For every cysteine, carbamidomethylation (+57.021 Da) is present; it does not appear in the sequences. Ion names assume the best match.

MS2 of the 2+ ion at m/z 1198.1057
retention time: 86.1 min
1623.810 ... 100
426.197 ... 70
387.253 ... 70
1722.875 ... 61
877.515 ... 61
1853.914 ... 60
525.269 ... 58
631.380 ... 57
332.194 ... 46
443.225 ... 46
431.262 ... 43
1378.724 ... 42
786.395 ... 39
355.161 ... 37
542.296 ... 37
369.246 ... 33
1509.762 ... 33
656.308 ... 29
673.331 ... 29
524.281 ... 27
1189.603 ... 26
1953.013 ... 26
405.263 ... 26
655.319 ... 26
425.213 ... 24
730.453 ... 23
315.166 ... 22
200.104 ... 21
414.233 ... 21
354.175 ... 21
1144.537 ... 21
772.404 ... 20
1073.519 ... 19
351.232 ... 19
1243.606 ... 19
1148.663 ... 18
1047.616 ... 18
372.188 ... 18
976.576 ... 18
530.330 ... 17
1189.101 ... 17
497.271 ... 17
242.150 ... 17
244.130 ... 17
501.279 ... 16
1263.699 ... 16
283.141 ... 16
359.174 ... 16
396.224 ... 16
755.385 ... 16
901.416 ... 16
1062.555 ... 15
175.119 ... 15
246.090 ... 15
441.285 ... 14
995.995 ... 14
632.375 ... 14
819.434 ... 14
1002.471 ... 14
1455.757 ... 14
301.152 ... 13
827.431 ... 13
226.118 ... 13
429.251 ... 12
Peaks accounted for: 332.19: y3; 431.26: y4; 530.33: y5; 631.38: y6; 730.45: y7; 877.52: y8; 976.58: y9; 1047.62: y10; 1148.66: y11; 1263.70: y12; 1378.72: y13; 1509.76: y14; 755.39: y14++; 1623.81: y15; 1722.88: y16; 1853.91: y17; 200.10: b2; 301.15: b3; 372.19: b4; 443.23: b5; 542.30: b6; 673.33: b7; 772.40: b8; 315.17: y3-NH3; 414.23: y4-NH3; 283.14: b3-H2O; 354.18: b4-H2O; 355.16: b4-NH3; 425.21: b5-H2O; 426.20: b5-NH3; 524.28: b6-H2O; 525.27: b6-NH3; 655.32: b7-H2O; 656.31: b7-NH3; 1189.10: parent-H2O++; 1189.60: parent-NH3++; 226.12: internal-ATA-H2O; 242.15: internal-AAV; 244.13: internal-ATA; 246.09: internal-NM; 632.38: y6 isotope
Best match: QATAAVMVNMDDTAVFVTVVGQK
Chance of being right: 0.99
Theoretical neutral mass: 2394.1923 Da
Intensity explained: 73%
Backbone bonds with an ion: 19 of 22
Neutral mass: 2394.197 Da
Stretches of unproven order: Q1-A2, G21-K23

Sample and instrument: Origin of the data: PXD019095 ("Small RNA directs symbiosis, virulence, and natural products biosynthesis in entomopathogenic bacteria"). Organism: Photorhabdus laumondii. The proteins underwent trypsin digestion. Instrument | Q Exactive.